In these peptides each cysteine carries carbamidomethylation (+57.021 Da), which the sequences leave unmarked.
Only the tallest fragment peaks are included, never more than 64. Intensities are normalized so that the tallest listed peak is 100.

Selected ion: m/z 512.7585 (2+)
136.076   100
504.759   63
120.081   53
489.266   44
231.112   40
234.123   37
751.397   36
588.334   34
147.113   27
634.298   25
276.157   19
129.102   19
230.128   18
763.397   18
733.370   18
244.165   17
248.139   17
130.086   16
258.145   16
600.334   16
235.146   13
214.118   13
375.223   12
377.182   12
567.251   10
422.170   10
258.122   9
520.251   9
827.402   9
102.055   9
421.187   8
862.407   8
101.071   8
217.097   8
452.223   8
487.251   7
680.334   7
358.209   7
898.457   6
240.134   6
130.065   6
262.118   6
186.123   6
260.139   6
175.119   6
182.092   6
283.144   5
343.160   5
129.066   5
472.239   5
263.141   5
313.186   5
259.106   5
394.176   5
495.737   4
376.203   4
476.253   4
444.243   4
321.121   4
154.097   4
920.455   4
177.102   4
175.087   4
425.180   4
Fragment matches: 147.113 is y1 +K, 244.165 is y2 +P, 358.209 is y3 +N, 487.251 is y4 +E, 600.334 is y5 +L, 763.397 is y6 +Y, 262.118 is b2 +NF, 425.180 is b3 +Y, 129.102 is y1-H2O, 130.086 is y1-NH3, 520.251 is b4-H2O, 234.123 is a2, 102.055 is imm E, 120.081 is imm F, 136.076 is imm Y
Leading candidate: NFYLENPK, probability 99%
Matched intensity: 37%
Species: Arabidopsis thaliana
Precursor neutral mass: 1023.502 Da

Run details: The sample was sourced from Arabidopsis thaliana. Sample details: material: anthers; time: flower stage 12-15; genotype: QQS overexpression (35S:QQS-GFP); extract: anti-GFP immunoprecipitation. Protease: trypsin. Spectra were recorded on LTQ using HCD fragmentation.